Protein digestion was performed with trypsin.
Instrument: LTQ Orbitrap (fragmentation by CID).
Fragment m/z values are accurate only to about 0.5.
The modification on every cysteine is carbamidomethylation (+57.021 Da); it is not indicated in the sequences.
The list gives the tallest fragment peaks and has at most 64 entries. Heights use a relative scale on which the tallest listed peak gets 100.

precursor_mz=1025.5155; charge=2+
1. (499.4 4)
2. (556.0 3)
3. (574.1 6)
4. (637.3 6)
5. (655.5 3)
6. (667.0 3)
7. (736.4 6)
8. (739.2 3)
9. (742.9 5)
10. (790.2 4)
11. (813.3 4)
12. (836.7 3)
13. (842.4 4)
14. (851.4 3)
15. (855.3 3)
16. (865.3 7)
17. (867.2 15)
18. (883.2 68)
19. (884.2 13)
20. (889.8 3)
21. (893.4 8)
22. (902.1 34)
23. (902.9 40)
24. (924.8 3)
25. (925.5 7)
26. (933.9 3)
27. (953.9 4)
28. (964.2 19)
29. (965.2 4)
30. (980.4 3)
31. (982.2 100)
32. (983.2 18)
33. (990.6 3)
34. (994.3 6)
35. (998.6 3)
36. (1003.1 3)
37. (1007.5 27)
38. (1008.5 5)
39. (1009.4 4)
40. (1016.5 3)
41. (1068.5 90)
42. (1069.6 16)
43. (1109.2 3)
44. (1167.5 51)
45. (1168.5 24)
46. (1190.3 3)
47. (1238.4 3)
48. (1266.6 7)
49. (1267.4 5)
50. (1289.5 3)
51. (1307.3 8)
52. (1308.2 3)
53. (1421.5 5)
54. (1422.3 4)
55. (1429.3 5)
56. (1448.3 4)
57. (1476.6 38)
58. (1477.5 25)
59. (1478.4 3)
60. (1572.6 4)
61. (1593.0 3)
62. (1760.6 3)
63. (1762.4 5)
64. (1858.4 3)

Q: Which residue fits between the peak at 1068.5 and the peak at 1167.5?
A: They sit 99.0 apart, and that matches valine (V) (residue mass 99.1).

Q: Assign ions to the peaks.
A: {"b9": 982.2, "y9": 1068.5, "b8": 883.2, "y10": 1167.5, "y16++": 902.9, "y13": 1476.6, "y13 iso1": 1477.5, "y10 iso1": 1168.5, "b9-H2O": 964.2, "b9 iso1": 983.2, "y9 iso1": 1069.6, "b8 iso1": 884.2, "b12": 1307.3, "y16-H2O++": 893.4, "b8-H2O": 865.3, "y11": 1266.6, "b5": 574.1, "b13": 1421.5, "y11 iso1": 1267.4, "y7": 842.4, "b9-H2O iso1": 965.2, "a8": 855.3, "b5-H2O": 556.0, "b12 iso1": 1308.2, "b12-H2O": 1289.5, "parent-H2O++": 1016.5, "b11-H2O": 1190.3}

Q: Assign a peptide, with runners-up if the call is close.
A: MDPETPLVVPEVNPEDLR
Certainty: high, 99%

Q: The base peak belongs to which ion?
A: mz=982.2; ion=b9; description=the first 9 residues (MDPETPLVV), charge 1+

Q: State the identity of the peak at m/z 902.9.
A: You are looking at y16++ at m/z 902.9, which corresponds to the last 16 residues (PETPLVVPEVNPEDLR), charge 2+.

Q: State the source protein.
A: Aspartate-semialdehyde dehydrogenase (asd, A0A2T5IRF1), residues 102 to 119.